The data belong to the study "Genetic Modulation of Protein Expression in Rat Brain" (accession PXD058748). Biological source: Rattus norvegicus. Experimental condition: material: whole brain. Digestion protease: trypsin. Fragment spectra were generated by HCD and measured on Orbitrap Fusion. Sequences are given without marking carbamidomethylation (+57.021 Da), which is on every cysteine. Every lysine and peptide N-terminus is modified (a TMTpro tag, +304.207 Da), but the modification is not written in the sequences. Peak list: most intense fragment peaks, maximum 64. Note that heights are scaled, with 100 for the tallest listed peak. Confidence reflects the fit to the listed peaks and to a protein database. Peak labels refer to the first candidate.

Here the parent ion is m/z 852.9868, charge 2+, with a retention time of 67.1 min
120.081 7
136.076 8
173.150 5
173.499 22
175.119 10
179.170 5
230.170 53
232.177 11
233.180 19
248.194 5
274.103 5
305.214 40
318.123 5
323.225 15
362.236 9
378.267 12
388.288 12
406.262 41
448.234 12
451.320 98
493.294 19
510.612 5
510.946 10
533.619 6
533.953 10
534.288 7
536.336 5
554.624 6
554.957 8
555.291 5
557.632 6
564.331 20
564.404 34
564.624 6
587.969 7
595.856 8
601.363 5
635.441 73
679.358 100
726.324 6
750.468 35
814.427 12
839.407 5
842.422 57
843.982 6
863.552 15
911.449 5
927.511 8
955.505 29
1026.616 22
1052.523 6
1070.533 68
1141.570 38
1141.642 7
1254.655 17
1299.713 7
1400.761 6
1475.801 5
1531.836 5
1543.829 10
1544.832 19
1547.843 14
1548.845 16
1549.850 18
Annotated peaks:
  451.320 y1
  564.404 y2
  635.441 y3
  750.468 y4
  863.552 y5
  1026.616 y6
  1141.642 y7
  1299.713 y9
  406.262 b1
  493.294 b2
  564.331 b3
  679.358 b4
  842.422 b5
  955.505 b6
  1070.533 b7
  1141.570 b8
  1254.655 b9
  1052.523 b7-H2O
  378.267 a1
  536.336 a3
  814.427 a5
  927.511 a6
  843.982 parent-H2O²⁺
  274.103 int. SAD
  136.076 imm Y
  305.214 tag ion
Candidate sequences: {"TSADYIDALK": "99%"}
Modifications: only the fixed ones
Formula: C64[13C]14H127N13[15N]4O24
Calculated monoisotopic mass: 1703.9591 Da
Precursor mass error: -0.0 ppm
Share of listed intensity explained: 67%
Backbone bonds with an ion: 9 of 9
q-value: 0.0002
Order taken from the database: none